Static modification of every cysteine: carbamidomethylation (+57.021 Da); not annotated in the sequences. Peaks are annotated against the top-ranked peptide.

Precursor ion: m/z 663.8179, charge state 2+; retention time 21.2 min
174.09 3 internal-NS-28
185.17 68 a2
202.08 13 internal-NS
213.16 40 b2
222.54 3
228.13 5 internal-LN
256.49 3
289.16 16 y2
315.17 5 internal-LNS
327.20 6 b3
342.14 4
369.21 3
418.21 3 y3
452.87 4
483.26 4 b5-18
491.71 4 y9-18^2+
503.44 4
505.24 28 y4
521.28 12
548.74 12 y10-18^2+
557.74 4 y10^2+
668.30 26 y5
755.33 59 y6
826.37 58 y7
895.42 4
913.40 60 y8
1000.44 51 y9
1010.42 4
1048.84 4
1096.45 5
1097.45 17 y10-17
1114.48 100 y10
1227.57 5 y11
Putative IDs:
1. VLNSSASYSENR, 0.99
Modifications: none
Chemical formula: C54H87N17O22
Theoretical neutral mass: 1325.6212 Da
Mass error: +0.1 ppm
Intensity explained: 92%
Protein: Zinc finger and BTB domain-containing protein 44 (ZBTB44, Q8NCP5)
Residues the ladder does not order: N11-R12

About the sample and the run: The sample was taken from Homo sapiens. Ions fragmented via HCD.